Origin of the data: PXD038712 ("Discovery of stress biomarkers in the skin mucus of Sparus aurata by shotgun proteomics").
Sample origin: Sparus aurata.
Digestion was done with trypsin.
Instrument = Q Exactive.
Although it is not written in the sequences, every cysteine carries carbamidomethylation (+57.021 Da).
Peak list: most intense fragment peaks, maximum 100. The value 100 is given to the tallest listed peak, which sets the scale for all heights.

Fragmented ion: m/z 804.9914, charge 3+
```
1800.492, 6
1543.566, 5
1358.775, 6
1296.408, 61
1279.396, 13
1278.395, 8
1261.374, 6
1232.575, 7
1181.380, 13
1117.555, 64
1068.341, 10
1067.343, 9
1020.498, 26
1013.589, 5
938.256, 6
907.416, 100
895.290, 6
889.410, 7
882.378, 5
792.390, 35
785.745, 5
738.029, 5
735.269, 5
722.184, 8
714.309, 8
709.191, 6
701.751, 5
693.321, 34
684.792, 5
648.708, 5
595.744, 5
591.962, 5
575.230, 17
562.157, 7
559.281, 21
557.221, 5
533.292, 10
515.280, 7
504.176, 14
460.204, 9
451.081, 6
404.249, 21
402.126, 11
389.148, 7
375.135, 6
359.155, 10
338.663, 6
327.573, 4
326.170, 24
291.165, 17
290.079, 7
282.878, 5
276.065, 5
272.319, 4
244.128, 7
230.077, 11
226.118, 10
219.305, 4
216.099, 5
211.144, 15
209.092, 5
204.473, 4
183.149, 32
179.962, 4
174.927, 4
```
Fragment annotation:
mz,ion
291.165,y3 +GSK
404.249,y4 +I
533.292,y5 +E
693.321,y6 +C
792.390,y7 +V
907.416,y8 +D
1020.498,y9 +I
1117.555,y10 +P
559.281,y10^2+
1232.575,y11 +D
244.128,b2 +DK
359.155,b3 +D
460.204,b4 +T
575.230,b5 +D
895.290,b7 +CC
1067.343,b9 +GD
1181.380,b10 +N
1296.408,b11 +D
648.708,b11^2+
515.280,y5-18
889.410,y8-18
226.118,b2-18
557.221,b5-18
1278.395,b11-18
183.149,internal PI-28
211.144,internal PI
230.077,internal DN
276.065,internal DC
290.079,internal CE
326.170,internal DPI
375.135,internal DVC
389.148,internal VCE
402.126,internal GDND
504.176,internal DVCE
714.309,internal PIDVCE
1068.341,b9 13C
Top hit: DKDTDCCGDNDPIDVCEIGSK [99%]
Chemical formula: C93H149N27O42S3; Intensity explained: 80%; Cleavages seen: 15 of 20; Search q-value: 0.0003; Protein match: inorganic diphosphatase (PPA1, A0A671XX14); Taxon: Sparus aurata